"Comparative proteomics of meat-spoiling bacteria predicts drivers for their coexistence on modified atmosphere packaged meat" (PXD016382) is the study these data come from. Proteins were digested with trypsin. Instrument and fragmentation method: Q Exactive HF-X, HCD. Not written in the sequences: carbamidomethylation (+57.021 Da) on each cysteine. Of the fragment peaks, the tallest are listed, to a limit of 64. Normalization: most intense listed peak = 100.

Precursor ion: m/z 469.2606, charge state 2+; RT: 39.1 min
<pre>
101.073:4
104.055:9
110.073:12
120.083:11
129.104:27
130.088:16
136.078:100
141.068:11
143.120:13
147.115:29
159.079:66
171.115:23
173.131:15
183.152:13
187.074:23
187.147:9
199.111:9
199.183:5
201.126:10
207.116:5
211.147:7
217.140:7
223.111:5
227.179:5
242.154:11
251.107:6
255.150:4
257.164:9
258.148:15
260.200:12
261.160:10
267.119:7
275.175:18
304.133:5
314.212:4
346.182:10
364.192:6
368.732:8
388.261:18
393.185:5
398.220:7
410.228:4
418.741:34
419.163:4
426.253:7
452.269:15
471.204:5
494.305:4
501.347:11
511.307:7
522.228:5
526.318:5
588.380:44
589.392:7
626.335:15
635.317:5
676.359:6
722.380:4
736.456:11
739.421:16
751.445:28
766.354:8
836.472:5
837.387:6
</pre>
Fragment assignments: 101.073 immonium Q, 129.104 y1-H2O, 130.088 y1-NH3, 136.078 immonium Y, 147.115 y1, 159.079 a2, 173.131 int SI-CO, 187.074 b2, 199.183 int II-CO, 201.126 int SI, 223.111 int YS-CO, 227.179 int II, 242.154 int IQ, 251.107 int YS, 257.164 y2-H2O, 258.148 y2-NH3, 275.175 y2, 314.212 int SII, 346.182 int YSI-H2O, 364.192 int YSI, 388.261 y3, 419.163 b4-H2O, 501.347 y4, 588.380 y5, 751.445 y6
Proposed peptides: {"DAYSIIQK": "99%"}
Formula: C42H68N10O14; Theoretical neutral mass: 936.4916 Da; Matched intensity: 58%; Bond coverage: 6 of 7; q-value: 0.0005; Precursor neutral mass: 936.507 Da